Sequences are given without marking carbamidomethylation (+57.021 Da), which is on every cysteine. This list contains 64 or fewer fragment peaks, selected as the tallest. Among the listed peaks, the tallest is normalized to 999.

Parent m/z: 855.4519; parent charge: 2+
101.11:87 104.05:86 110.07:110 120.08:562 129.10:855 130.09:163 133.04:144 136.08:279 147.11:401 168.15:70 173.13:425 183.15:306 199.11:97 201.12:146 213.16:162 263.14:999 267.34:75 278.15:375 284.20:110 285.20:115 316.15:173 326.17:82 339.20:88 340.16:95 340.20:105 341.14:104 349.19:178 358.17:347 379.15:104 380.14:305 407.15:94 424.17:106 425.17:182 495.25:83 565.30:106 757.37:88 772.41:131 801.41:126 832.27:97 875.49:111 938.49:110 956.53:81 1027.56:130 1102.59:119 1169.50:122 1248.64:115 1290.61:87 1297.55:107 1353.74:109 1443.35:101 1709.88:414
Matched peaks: 129.10 -> y1-H2O, 120.08 -> Imm-F, 1709.88 -> precursor, 147.11 -> y1, 278.15 -> y2, 358.17 -> b3, 136.08 -> Imm-Y, 349.19 -> y3, 130.09 -> y1-NH3, 772.41 -> y6, 1027.56 -> y9, 938.49 -> b9, 341.14 -> b3-NH3, 340.16 -> b3-H2O, 101.11 -> a1, 104.05 -> Imm-M, 326.17 -> internal DPL, 956.53 -> y8
Leading candidate: KNDPLDAAIFYLAMK, very strong, 99%
Monoisotopic mass: 1708.8858 Da
Share of listed intensity explained: 46%
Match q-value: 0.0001
Protein: DmX-like protein 1 (DMXL1, Q9Y485)
Residues: 1633-1647
Species: Homo sapiens
Order taken from the database: K1-D3, P4-D6, A8-I9, F10-L12

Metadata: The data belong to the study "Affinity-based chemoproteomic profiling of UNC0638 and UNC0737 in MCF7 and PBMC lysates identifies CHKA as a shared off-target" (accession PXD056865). The sample was taken from Homo sapiens. Sample details: strain: peripheral blood mononuclear cells; material: whole cell lysate; extract: affinity pull-down on immobilised UNC0965 (biotinylated UNC0638). enzyme=trypsin. What were the spectra measured on? Q Exactive. Peaks come from MaxQuant's processed lists, in which most multiply charged fragments are given as 1+.